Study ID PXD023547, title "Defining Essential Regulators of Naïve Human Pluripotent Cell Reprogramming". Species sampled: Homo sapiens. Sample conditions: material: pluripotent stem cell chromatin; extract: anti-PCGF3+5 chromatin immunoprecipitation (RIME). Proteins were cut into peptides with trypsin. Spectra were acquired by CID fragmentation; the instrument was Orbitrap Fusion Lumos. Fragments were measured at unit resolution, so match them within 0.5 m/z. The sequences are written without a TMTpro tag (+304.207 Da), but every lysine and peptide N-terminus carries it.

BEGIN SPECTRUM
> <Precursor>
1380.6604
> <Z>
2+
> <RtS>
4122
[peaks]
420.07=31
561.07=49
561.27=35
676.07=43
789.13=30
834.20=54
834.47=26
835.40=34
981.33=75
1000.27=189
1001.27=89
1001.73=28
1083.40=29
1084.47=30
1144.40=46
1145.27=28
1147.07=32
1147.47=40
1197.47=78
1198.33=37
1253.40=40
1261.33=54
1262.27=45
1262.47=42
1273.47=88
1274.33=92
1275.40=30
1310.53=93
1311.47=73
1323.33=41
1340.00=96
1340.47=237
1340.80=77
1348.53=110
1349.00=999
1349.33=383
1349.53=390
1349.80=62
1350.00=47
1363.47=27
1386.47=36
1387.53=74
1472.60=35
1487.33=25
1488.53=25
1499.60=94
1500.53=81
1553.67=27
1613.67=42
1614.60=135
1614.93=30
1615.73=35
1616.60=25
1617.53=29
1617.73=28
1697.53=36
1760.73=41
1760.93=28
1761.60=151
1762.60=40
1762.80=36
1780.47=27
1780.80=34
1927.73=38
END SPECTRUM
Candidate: DQQSAFYEILNM[+15.9949]PNLN[+0.9840]EEQR
Match probability: 70%
Alternatives: DQQSAFYEILNM[+15.9949]PN[+0.9840]LNEEQR, 15%; DQQSAFYEILNM[+15.9949]PNLNEEQ[+0.9840]R, 10%
These differ only in where the modification sits.
Source protein: Immunoglobulin G-binding protein A (spa, P38507) | Species: Staphylococcus aureus | Neutral mass: 2759.306 Da
Peaks accounted for (first sequence): {"420.07": "b1", "561.07": "y4", "789.13": "y6", "834.20": "b5", "981.33": "b6", "1000.27": "y8", "1001.27": "y8+i", "1144.40": "b7", "1145.27": "b7+i", "1147.47": "y9", "1261.33": "y10", "1262.27": "y10+i", "1273.47": "b8", "1386.47": "b9", "1499.60": "b10", "1500.53": "b10+i", "1613.67": "b11", "1760.73": "b12", "1761.60": "y14-H2O"}